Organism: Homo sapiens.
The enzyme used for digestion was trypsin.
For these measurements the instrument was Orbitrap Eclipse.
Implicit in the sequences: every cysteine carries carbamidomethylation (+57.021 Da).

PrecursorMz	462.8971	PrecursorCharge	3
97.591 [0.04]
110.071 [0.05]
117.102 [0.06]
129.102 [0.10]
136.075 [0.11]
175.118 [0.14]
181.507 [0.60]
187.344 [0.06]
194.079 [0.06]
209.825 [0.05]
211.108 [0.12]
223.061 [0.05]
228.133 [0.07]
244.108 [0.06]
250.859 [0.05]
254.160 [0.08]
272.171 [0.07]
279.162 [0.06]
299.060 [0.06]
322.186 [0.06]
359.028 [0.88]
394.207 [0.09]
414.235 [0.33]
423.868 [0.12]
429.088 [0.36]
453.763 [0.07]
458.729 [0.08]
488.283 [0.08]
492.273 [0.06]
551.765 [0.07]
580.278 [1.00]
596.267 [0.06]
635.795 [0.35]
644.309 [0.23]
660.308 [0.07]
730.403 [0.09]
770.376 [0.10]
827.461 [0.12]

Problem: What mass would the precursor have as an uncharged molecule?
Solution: Taking the proton mass 1.00728 off the m/z and then multiplying by 3 gives 1385.669 Da.

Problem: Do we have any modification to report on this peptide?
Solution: No, none to report.

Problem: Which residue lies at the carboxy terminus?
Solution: Arginine, symbol R.

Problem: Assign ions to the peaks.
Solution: {"580.278": "y9(2+)", "635.795": "y10-NH3(2+)", "644.309": "y10(2+)", "175.118": "y1", "211.108": "b2-NH3", "770.376": "y6-NH3", "394.207": "y6(2+)", "254.160": "y2-H2O", "458.729": "y7(2+)", "551.765": "y8(2+)", "228.133": "b2", "272.171": "y2", "279.162": "y4(2+)"}

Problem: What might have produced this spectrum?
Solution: VQGWETEERPR 99%